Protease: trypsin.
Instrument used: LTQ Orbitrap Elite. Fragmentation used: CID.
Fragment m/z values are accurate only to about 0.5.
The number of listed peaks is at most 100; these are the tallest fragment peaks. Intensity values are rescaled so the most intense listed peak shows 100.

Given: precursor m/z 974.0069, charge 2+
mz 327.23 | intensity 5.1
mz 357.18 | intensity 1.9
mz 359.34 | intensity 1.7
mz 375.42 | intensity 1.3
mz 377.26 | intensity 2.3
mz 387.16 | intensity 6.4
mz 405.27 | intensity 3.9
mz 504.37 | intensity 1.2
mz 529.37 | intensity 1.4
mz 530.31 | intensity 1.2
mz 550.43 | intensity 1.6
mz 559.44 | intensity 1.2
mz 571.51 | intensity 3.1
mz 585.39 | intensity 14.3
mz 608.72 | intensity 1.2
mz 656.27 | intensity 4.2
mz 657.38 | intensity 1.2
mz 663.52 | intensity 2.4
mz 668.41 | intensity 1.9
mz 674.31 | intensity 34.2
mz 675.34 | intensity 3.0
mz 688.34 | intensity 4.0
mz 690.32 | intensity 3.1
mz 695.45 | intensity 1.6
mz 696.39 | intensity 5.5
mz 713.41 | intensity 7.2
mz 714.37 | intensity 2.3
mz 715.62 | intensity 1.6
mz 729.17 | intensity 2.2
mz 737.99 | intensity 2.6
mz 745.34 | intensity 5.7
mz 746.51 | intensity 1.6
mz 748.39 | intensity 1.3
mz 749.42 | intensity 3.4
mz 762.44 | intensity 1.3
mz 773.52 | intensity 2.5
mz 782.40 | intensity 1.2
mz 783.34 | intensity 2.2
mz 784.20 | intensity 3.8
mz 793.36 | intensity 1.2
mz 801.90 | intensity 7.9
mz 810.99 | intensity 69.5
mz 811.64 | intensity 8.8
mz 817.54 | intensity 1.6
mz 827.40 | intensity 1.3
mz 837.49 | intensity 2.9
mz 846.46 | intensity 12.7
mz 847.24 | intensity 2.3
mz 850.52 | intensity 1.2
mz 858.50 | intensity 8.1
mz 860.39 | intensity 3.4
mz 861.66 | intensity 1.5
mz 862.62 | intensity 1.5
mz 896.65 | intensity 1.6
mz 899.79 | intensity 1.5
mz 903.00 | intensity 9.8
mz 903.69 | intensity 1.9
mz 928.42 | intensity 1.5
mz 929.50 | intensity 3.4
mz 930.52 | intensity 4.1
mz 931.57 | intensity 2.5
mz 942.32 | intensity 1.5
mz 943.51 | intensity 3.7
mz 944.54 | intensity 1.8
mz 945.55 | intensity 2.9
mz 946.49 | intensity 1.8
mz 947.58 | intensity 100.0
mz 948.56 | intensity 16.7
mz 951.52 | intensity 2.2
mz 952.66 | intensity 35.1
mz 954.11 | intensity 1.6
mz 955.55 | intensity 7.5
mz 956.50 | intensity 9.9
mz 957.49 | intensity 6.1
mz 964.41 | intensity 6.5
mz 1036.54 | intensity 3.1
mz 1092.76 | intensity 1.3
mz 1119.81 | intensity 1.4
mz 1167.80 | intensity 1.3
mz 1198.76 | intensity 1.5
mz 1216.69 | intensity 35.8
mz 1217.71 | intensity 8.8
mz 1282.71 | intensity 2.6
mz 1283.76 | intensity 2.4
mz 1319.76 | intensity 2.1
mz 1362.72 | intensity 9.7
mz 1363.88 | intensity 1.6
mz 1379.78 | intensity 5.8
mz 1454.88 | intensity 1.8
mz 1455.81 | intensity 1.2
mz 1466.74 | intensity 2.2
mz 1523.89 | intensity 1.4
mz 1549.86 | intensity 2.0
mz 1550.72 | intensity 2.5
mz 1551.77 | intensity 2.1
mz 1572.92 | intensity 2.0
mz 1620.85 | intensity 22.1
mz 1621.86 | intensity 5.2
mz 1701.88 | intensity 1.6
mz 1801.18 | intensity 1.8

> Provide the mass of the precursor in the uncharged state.
1945.999 Da; that is (m/z − 1.00728) times 2.

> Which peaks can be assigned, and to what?
585.39 y5
850.52 y7
947.58 y8
1216.69 y11
1379.78 y12
690.32 y12 2+
1466.74 y13
1620.85 y15
810.99 y15 2+
846.46 y16 2+
903.00 y17 2+
327.23 b3
1362.72 b13
1701.88 b16
696.39 y6-NH3
929.50 y8-H2O
930.52 y8-NH3
801.90 y15-H2O 2+
837.49 y16-H2O 2+
931.57 y8-NH3 13C
948.56 y8 13C
1217.71 y11 13C
1363.88 b13 13C
1621.86 y15 13C

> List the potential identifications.
1. (+43.01)-VLAPGSYPGDPHQPIEVK 0.85
2. something unlisted 0.15

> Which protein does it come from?
Tol-Pal system protein TolB (tolB, A0A1E7YMV8), residues 71 to 88 (shared; other genes: 1).

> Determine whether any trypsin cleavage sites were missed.
None present.

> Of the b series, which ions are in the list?
b3, b13 and b16.